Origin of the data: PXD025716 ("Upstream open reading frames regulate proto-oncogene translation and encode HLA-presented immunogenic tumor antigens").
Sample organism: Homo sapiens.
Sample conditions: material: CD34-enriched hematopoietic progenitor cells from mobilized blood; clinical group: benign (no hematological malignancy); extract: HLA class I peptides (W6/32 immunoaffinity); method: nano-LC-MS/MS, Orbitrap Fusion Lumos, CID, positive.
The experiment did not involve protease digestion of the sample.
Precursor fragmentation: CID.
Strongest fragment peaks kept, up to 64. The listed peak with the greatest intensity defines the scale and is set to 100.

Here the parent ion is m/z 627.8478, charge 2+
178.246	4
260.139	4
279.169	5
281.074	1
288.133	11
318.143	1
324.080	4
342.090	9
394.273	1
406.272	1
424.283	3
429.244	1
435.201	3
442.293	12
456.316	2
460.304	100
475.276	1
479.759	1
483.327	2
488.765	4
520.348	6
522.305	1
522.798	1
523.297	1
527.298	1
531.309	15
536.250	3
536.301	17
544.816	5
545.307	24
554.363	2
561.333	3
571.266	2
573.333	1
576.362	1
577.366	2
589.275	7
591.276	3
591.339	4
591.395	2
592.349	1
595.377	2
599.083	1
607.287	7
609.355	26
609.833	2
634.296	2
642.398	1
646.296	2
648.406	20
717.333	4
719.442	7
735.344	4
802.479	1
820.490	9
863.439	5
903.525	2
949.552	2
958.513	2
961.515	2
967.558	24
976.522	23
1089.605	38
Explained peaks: 279.17: y(2)+; 520.35: y(4)+; 648.41: y(6)+; 719.44: y(7)+; 820.49: y(8)+; 967.56: y(9)+; 288.13: b(2)+; 435.20: b(3)+; 536.25: b(4)+; 607.29: b(5)+; 735.34: b(7)+; 863.44: b(8)+; 976.52: b(9)+; 488.77: b(9)++; 1089.61: b(10)+; 545.31: b(10)++; 802.48: y(8)-H2O+; 949.55: y(9)-H2O+; 475.28: y(9)-H2O++; 589.28: b(5)-H2O+; 646.30: b(6)-H2O+; 717.33: b(7)-H2O+; 958.51: b(9)-H2O+; 479.76: b(9)-H2O++; 536.30: b(10)-H2O++; 260.14: a(2)+
Match: TWFTAGAKLLF (very high)
Molecular formula: C63H91N13O14
Calculated mass: 1253.6808 Da
Intensity explained: 51%
Cleavages seen: 8 of 10
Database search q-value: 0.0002
Measured neutral mass: 1253.681 Da
Residues whose order the peaks leave open: T1-W2, G6-A7